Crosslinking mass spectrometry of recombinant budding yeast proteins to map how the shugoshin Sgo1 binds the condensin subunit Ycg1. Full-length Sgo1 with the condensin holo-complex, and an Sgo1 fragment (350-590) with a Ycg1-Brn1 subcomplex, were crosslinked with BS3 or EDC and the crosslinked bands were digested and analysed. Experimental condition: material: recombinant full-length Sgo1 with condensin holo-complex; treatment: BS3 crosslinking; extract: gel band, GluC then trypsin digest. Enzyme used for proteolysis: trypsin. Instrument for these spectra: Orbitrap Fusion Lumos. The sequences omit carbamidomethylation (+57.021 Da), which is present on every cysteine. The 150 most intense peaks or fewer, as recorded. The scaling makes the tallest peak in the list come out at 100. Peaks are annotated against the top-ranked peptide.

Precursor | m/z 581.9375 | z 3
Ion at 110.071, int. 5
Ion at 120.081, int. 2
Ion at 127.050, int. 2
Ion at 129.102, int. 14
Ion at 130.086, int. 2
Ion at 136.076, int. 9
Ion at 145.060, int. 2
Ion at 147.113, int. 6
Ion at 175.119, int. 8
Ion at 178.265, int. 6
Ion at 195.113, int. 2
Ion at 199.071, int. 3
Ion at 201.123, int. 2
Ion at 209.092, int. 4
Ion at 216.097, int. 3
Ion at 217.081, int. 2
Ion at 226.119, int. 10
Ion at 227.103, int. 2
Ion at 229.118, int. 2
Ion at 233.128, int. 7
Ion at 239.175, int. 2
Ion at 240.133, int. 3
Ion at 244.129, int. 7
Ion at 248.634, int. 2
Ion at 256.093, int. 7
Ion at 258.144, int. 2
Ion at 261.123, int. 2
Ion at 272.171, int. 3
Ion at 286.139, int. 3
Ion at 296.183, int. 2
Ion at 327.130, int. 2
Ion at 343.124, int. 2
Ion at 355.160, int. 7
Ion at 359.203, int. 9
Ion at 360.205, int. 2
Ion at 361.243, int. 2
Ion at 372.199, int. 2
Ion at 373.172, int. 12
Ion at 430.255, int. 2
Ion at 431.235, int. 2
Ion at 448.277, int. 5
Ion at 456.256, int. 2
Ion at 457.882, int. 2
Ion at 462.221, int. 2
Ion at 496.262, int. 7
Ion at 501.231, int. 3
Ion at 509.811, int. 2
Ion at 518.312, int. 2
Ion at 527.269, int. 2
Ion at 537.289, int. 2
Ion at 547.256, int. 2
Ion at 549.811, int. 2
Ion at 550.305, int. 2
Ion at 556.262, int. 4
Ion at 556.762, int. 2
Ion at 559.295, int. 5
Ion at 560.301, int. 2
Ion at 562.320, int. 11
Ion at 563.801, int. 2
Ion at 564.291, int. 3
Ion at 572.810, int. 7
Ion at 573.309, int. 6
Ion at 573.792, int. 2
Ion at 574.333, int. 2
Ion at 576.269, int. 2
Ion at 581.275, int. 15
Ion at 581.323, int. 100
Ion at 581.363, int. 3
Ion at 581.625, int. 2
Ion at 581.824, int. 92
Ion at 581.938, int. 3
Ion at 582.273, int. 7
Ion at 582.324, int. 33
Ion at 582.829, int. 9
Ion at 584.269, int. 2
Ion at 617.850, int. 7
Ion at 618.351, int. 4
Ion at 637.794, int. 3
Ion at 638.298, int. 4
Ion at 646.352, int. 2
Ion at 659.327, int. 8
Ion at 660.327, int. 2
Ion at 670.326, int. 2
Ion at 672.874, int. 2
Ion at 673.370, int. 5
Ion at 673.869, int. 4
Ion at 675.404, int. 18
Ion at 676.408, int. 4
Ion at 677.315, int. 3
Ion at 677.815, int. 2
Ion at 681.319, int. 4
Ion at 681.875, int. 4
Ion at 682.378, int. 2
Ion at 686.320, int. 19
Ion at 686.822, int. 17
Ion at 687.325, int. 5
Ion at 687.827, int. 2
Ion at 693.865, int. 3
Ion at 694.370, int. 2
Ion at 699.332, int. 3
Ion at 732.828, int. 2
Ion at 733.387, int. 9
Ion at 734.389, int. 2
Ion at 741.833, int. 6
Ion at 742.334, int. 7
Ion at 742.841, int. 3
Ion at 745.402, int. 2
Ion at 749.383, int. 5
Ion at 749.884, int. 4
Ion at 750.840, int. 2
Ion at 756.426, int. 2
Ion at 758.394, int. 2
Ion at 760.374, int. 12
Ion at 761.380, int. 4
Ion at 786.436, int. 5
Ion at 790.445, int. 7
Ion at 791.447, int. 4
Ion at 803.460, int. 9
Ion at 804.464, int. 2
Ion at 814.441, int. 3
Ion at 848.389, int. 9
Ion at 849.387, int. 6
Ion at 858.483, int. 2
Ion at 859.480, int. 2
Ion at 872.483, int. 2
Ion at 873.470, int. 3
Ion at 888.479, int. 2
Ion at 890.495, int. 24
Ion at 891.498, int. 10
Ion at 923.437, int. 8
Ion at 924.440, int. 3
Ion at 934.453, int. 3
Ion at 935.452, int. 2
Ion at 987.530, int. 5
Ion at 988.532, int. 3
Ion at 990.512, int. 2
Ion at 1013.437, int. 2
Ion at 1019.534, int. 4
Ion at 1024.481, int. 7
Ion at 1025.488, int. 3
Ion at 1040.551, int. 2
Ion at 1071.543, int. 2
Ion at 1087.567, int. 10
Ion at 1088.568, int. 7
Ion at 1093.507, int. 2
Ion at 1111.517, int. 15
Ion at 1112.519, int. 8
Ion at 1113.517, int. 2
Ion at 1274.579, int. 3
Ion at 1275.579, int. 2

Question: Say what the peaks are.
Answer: 175.12 = y1 +R, 272.17 = y2 +P, 359.20 = y3 +S, 496.26 = y4 +H, 248.63 = y4(2+), 659.33 = y5 +Y, 760.37 = y6 +T, 923.44 = y7 +Y, 462.22 = y7(2+), 1024.48 = y8 +T, 1111.52 = y9 +S, 556.26 = y9(2+), 1274.58 = y10 +Y, 637.79 = y10(2+), 686.32 = y11(2+) +P, 457.88 = y11(3+), 750.84 = y12(2+) +E, 244.13 = b2 +DK, 373.17 = b3 +E, 1093.51 = y9-18, 547.26 = y9-18(2+), 677.32 = y11-18(2+), 741.83 = y12-18(2+), 742.33 = y12-17(2+), 226.12 = b2-18, 227.10 = b2-17, 355.16 = b3-18, 581.94 = precursor(3+), 110.07 = imm. H, 136.08 = imm. Y, 360.21 = y3 13C, 556.76 = y9(2+) 13C, 638.30 = y10(2+) 13C, 660.33 = y5 13C, 677.82 = y11-18(2+) 13C, 686.82 = y11(2+) 13C, 687.33 = y11(2+) 13C2, 687.83 = y11(2+) 13C3, 742.84 = y12-17(2+) 13C, 761.38 = y6 13C, 924.44 = y7 13C, 1025.49 = y8 13C, 1112.52 = y9 13C, 1113.52 = y9 13C2, 1275.58 = y10 13C

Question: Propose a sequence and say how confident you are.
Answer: DKEPYSTYTYHSPR
ID confidence: 99%